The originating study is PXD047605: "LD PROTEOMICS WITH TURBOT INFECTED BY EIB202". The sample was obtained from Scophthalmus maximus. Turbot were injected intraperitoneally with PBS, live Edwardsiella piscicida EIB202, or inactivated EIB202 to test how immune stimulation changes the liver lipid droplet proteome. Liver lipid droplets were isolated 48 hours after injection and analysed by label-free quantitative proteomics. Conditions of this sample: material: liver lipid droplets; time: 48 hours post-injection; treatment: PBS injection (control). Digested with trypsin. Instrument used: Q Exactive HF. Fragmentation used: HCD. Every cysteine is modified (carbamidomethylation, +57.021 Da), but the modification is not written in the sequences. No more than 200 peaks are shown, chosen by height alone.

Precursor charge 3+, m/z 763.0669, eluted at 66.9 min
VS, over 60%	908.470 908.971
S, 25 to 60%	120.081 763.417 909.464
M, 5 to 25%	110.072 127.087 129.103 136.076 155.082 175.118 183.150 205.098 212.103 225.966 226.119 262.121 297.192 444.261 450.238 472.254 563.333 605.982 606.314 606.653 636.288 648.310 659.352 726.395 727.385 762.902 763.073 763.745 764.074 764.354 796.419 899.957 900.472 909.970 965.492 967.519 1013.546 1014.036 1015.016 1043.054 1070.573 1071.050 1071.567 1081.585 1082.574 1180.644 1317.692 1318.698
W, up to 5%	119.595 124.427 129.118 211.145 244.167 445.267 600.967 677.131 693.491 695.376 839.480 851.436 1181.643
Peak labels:
175.118 → y1 +R
450.238 → y3 +QF
563.333 → y4 +L
726.395 → y5 +Y
839.480 → y6 +L
967.519 → y7 +Q
1081.585 → y8 +N
1180.644 → y9 +V
1317.692 → y10 +H
659.352 → y10^2
908.470 → y14^2
1013.546 → y16^2 +PL
1070.573 → y18^2 +GG
205.098 → b2 +FG
262.121 → b3 +G
472.254 → b5 +PL
851.436 → y13-17^2
899.957 → y14-17^2
444.261 → a5
127.087 → internal GP-28
155.082 → internal GP
183.150 → internal PL-28
211.145 → internal PL
212.103 → internal GGP
226.119 → internal PQ
636.288 → internal PQSWH
110.072 → immonium H
120.081 → immonium F
136.076 → immonium Y
445.267 → a5 M+1
908.971 → y14^2 M+1
1181.643 → y9 M+1
1318.698 → y10 M+1
Likeliest peptide: FGGPLPQSWHVNQLYLQFR
Reliability: 99%
Mods: none; Calculated mass: 2286.1698 Da; Matched intensity: 60%; Bond coverage: 13 of 18; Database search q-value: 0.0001; Observed mass: 2286.179 Da; Stretches of unproven order: P4-L5, P6-W9, Q17-F18